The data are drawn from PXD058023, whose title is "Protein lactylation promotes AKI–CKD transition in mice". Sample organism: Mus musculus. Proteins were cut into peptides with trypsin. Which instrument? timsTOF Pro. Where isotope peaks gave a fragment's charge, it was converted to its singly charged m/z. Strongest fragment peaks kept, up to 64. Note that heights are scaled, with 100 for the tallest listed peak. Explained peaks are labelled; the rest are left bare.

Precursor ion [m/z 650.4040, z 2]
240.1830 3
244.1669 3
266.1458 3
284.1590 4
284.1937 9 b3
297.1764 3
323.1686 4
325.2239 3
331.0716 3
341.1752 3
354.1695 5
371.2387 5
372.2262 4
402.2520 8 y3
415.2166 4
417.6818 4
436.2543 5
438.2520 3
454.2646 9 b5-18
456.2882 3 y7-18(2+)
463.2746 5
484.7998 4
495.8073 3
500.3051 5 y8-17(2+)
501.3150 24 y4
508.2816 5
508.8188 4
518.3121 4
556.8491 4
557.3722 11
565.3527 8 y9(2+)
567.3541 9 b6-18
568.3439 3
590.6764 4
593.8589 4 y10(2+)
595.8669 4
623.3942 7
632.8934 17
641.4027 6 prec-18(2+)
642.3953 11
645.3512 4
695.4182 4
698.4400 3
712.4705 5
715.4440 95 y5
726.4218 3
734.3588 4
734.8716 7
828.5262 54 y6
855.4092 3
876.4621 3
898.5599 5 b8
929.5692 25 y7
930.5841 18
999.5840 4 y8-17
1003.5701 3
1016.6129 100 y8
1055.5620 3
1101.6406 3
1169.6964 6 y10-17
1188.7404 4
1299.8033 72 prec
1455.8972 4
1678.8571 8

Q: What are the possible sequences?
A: LGISTIK(+86.04)VNIR
Match confidence: 90%

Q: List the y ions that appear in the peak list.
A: y3, y4, y5, y6, y7, y8, y9 and y10.